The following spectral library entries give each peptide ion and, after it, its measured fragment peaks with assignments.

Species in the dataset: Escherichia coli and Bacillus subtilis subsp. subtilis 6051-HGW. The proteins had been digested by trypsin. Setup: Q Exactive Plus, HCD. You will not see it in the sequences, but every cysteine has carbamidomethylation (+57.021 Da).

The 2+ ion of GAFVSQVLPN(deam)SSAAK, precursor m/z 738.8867
- 102.506 | 1
- 120.081 | 26 immonium F
- 129.102 | 5 y1-H2O
- 130.086 | 2 y1-NH3
- 136.076 | 2
- 136.300 | 1
- 143.118 | 1
- 147.113 | 4 y1
- 175.118 | 1
- 181.894 | 1
- 185.165 | 1 VL-CO internal
- 187.071 | 1
- 213.160 | 1 VL internal
- 216.098 | 4 SQ internal
- 218.147 | 1 y2
- 219.149 | 2 FV-CO internal
- 231.113 | 7
- 247.144 | 1 FV internal
- 258.146 | 1
- 276.134 | 22 b3
- 297.157 | 1 VSQ-H2O internal
- 315.166 | 6 VSQ internal
- 318.567 | 1
- 333.644 | 1
- 334.178 | 1 FVS internal
- 345.157 | 1
- 347.209 | 7 a4
- 375.201 | 6 b4
- 376.220 | 2 y4
- 415.183 | 1
- 453.733 | 1
- 456.183 | 1
- 462.233 | 1 b5
- 463.251 | 11 y5
- 475.713 | 2
- 484.714 | 2
- 505.926 | 1
- 518.254 | 5
- 529.222 | 2 PN(deam)SSAA internal
- 532.262 | 2
- 541.258 | 16
- 555.261 | 1
- 572.280 | 2 b6-H2O
- 578.275 | 6 y6
- 590.293 | 1 b6
- 596.300 | 27
- 605.306 | 100
- 605.394 | 2
- 657.317 | 2 y7-H2O
- 674.342 | 2
- 675.331 | 46 y7
- 689.353 | 2 b7
- 788.413 | 13 y8
- 863.553 | 1
- 887.483 | 11 y9
- 998.490 | 2
- 1015.533 | 3 y10
- 1081.506 | 2
- 1093.522 | 2
- 1102.580 | 16 y11
- 1103.568 | 4
- 1171.628 | 1
- 1172.654 | 1
- 1263.602 | 2
ID confidence: 0.99

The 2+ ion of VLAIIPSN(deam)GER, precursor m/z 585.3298
- 84.045 | 2 immonium E-H2O
- 85.932 | 1
- 86.097 | 38 immonium L/I
- 96.779 | 5
- 148.060 | 1
- 157.133 | 10 LA-CO internal
- 175.119 | 6 y1
- 180.990 | 1
- 185.128 | 10 LA internal
- 185.164 | 43 a2
- 195.699 | 1
- 199.180 | 2
- 213.160 | 48 b2
- 239.175 | 2
- 253.190 | 2
- 284.196 | 66 b3
- 298.211 | 16 LAI internal
- 298.238 | 1
- 326.244 | 5
- 330.651 | 8 y6^2
- 352.260 | 2
- 361.182 | 25 y3
- 369.285 | 23 a4
- 383.303 | 2
- 397.280 | 29 b4
- 411.295 | 6 LAII internal
- 465.341 | 2
- 476.209 | 12 y4
- 482.367 | 2 a5
- 510.362 | 2 b5
- 563.241 | 2 y5
- 606.239 | 1
- 642.282 | 2 y6-H2O
- 643.268 | 1 y6-NH3
- 660.294 | 100 y6
- 713.380 | 1
- 748.707 | 1
- 755.374 | 2 y7-H2O
- 773.378 | 38 y7
- 886.463 | 15 y8
- 957.313 | 2
- 957.497 | 31 y9
ID confidence: 0.99